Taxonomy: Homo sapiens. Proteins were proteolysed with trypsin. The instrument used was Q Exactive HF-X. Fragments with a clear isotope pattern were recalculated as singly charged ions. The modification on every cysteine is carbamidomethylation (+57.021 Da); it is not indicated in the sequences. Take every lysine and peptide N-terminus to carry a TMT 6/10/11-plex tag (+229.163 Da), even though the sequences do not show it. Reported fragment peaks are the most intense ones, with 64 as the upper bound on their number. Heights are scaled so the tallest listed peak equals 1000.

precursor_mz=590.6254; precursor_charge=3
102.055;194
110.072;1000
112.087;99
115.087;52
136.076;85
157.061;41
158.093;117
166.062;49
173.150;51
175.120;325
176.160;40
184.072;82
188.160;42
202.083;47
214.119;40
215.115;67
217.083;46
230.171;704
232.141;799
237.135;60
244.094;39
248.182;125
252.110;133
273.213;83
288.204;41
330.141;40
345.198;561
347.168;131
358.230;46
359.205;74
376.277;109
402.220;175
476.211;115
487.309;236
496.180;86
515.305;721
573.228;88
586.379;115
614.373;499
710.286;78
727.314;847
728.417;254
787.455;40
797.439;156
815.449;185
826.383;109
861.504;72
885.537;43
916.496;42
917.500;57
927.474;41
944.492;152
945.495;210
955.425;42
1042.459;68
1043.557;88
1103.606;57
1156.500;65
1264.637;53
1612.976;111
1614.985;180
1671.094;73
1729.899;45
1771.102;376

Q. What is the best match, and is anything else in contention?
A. N(+0.98)GLVNSEVHNEDGR
Confidence in the match: high
Not ruled out: none close

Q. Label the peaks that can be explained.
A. 110.07 Imm-H, 727.31 y6, 232.14 y2, 515.31 b3, 230.17 whole tag, 345.20 b1, 614.37 b4, 175.12 y1, 728.42 b5, 487.31 a3, 102.06 Imm-E, 815.45 b6, 402.22 b2, 797.44 b6-H2O, 944.49 b7, 252.11 internal-HN, 347.17 y3, 158.09 y1-NH3, 586.38 a4, 476.21 y4, 826.38 y7, 112.09 Imm-R-NH3, 1043.56 b8, 573.23 y5-NH3, 496.18 internal-HNED, 184.07 internal-NS-H2O, 710.29 y6-NH3, 1042.46 y9, 215.12 y2-NH3, 1156.50 y10, 237.14 internal-VH, 202.08 internal-NS, 217.08 internal-SE, 955.43 y8, 916.50 a7, 927.47 b7-NH3, 787.46 a6, 330.14 y3-NH3, 214.12 internal-VN, 244.09 internal-NE

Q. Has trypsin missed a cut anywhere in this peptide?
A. Zero.

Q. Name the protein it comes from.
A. Transmembrane protein 106B (TMEM106B, Q9NUM4), residues 28 to 41.